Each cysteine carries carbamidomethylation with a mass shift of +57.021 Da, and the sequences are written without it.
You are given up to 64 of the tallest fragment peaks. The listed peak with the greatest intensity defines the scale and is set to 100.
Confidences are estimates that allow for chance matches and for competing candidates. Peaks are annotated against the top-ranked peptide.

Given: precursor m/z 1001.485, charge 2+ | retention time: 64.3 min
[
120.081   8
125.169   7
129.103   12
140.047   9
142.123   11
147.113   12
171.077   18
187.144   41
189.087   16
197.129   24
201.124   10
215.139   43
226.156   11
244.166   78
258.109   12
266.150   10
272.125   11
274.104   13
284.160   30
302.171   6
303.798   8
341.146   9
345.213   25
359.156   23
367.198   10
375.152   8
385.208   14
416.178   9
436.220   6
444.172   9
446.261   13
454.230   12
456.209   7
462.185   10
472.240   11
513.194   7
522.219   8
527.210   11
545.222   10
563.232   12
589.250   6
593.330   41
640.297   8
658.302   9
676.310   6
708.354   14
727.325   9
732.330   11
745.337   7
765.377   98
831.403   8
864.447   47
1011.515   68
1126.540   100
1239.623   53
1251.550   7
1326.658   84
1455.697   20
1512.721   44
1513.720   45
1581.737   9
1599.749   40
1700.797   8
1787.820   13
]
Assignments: 147.113 y1, 244.166 y2, 345.213 y3, 446.261 y4, 593.330 y5, 708.354 y6, 765.377 y7, 864.447 y8, 1011.515 y9, 1126.540 y10, 1239.623 y11, 1326.658 y12, 1455.697 y13, 1512.721 y14, 1599.749 y15, 1700.797 y16, 1787.820 y17, 215.139 b2, 302.171 b3, 676.310 b7, 129.103 y1-H2O, 226.156 y2-H2O, 1581.737 y15-H2O, 197.129 b2-H2O, 284.160 b3-H2O, 385.208 b4-H2O, 472.240 b5-H2O, 658.302 b7-H2O, 745.337 b8-H2O, 187.144 a2, 171.077 internal TS-H2O, 189.087 internal TS, 201.124 internal SL, 272.125 internal VGD, 274.104 internal SGE, 375.152 internal TSGE, 120.081 immonium F, 1513.720 y14 13C
Candidate: ITSTSGESLDFVGDFTTPK (confident)
PTMs: none | Monoisotopic mass: 2000.9579 Da | Matched intensity: 82% | Neutral mass: 2000.955 Da | Specificity: one end was not made by the enzyme | Residues whose order the peaks leave open: I1-T2

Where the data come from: Material from Actinia fragacea was analysed. The protease used was trypsin. Tandem mass spectra were obtained on Q Exactive HF by means of HCD fragmentation.